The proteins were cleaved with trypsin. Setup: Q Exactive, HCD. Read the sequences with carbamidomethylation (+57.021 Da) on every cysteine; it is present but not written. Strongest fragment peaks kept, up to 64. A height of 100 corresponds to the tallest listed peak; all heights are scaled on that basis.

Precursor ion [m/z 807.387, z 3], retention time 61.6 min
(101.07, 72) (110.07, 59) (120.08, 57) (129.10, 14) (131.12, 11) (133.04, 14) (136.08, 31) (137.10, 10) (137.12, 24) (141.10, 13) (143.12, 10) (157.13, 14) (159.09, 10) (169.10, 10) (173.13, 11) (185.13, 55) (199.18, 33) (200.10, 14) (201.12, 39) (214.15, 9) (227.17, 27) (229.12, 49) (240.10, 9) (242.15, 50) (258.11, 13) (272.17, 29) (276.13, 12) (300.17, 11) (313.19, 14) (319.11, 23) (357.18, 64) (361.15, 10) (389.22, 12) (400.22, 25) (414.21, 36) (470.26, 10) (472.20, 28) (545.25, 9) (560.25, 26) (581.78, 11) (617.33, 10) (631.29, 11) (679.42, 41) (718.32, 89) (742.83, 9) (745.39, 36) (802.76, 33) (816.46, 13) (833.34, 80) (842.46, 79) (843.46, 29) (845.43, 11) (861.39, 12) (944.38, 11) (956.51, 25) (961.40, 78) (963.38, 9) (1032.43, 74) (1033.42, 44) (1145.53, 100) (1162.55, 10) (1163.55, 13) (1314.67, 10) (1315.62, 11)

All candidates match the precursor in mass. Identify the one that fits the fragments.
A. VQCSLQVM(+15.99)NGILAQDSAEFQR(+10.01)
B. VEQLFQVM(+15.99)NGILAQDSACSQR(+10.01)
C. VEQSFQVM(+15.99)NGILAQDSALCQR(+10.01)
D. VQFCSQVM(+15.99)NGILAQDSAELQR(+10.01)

Candidate B. For the b and y ions, the match counts are 2 for A, 17 for B, 4 for C and 2 for D.

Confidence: confident, 99%
What each peak is: y1 = 185.13, y2 = 313.19, y3 = 400.22, y4 = 560.25, y5 = 631.29, y6 = 718.32, y7 = 833.34, y8 = 961.40, y9 = 1032.43, y10 = 1145.53, y12 = 1315.62, b2 = 229.12, b3 = 357.18, b4 = 470.26, b5 = 617.33, b6 = 745.39, b10 = 1162.55, y8-NH3 = 944.38, y8-H2O 2+ = 472.20, a2 = 201.12, internal IL-CO = 199.18, internal AQ = 200.10, internal QL-CO = 214.15, internal IL = 227.17, internal EQ-H2O = 240.10, internal QL = 242.15, internal EQ = 258.11, internal FQ = 276.13, internal M(+15.99)NG = 319.11, internal VM(+15.99)N = 361.15, internal QLF = 389.22, imm Q = 101.07, imm F = 120.08, imm C(cam) = 133.04, b10 M+1 = 1163.55